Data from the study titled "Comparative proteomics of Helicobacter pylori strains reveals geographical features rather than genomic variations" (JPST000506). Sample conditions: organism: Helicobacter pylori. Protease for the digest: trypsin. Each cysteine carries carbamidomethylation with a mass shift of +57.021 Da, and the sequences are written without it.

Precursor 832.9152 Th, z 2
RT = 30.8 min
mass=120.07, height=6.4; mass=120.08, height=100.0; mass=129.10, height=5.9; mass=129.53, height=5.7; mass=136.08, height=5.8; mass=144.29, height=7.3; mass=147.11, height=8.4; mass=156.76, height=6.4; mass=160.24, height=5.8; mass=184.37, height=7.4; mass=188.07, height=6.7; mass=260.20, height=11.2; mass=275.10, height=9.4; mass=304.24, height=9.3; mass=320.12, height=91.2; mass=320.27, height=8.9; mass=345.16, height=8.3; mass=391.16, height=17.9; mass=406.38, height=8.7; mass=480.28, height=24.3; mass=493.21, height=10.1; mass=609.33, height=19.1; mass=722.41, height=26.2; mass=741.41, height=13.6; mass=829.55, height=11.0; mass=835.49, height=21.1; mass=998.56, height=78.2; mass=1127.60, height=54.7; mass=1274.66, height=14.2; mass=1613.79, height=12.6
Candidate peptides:
1) FGDAFEYLIGEYLK	98%
PTMs: none; Calculated monoisotopic mass: 1663.8134 Da; Precursor error: +1.5 ppm; Bond coverage: 9 of 13; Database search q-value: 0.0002; From protein: type II site-specific deoxyribonuclease (hypAIVR, A0A377RYF0); Position in protein: 58-71; Species: Helicobacter pylori; Measured neutral mass: 1663.816 Da; Stretches of unproven order: F1-D3, G10-Y12
Fragment matches:
- 147.11: y1+
- 260.20: y2+
- 609.33: y5+
- 722.41: y6+
- 835.49: y7+
- 998.56: y8+
- 1127.60: y9+
- 1274.66: y10+
- 320.12: b3+
- 391.16: b4+
- 129.10: y1-H2O+
- 120.08: imm(F)
- 136.08: imm(Y)